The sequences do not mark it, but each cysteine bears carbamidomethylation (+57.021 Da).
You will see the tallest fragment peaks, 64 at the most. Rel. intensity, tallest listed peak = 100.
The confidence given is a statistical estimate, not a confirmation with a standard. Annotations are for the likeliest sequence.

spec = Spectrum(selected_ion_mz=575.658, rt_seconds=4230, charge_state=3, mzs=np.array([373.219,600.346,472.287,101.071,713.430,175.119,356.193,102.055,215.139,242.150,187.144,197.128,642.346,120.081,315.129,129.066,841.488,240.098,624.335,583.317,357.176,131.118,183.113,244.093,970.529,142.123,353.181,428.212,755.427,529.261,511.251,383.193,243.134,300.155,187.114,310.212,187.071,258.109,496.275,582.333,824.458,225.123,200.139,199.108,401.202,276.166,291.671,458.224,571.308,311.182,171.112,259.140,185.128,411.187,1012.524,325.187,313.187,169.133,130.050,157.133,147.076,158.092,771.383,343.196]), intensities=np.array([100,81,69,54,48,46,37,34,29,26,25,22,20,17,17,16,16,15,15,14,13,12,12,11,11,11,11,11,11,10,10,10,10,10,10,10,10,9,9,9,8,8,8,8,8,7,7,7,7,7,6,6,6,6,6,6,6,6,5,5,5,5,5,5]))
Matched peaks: 175.119 [y1 +R]; 276.166 [y2 +T]; 373.219 [y3 +P]; 187.114 [y3 2+]; 472.287 [y4 +V]; 600.346 [y5 +Q]; 713.430 [y6 +L]; 841.488 [y7 +Q]; 970.529 [y8 +E]; 215.139 [b2 +IT]; 571.308 [b5 +LQD]; 642.346 [b6 +A]; 755.427 [b7 +L]; 1012.524 [b9 +EQ]; 158.092 [y1-NH3]; 259.140 [y2-NH3]; 356.193 [y3-NH3]; 582.333 [y5-H2O]; 583.317 [y5-NH3]; 291.671 [y5-H2O 2+]; 824.458 [y7-NH3]; 197.128 [b2-H2O]; 310.212 [b3-H2O]; 624.335 [b6-H2O]; 187.144 [a2]; 157.133 [int AL-CO]; 171.112 [int PT-CO]; 185.128 [int AL]; 187.071 [int DA]; 199.108 [int PT]; 225.123 [int LE-H2O]; 240.098 [int EQ-H2O]; 242.150 [int LQ]; 243.134 [int LE]; 244.093 [int QD]; 258.109 [int EQ]; 300.155 [int DAL]; 315.129 [int QDA]; 325.187 [int QVP]; 343.196 [int TLQ]; 357.176 [int LQD]; 428.212 [int LQDA]; 458.224 [int TLQD]; 101.071 [immonium Q]; 102.055 [immonium E]
Candidates, best first:
1. ITLQDALEQLQVPTR: confident, 99%
Molecular formula: C75H129N21O25
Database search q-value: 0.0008
From protein: Uridylate kinase (pyrH, Q31QY1)
Position in protein: 83-97

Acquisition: The sample comes from Synechococcus elongatus PCC 7942 = FACHB-805. Experimental condition: strain: PCC 7942; material: isolated thylakoid membranes; genotype: wild type; medium: BG11; treatment: growth light (40 µmol photons m-2 s-1); time: 14 days. Protein digestion was performed with trypsin. Measurements were performed with Q Exactive as the instrument.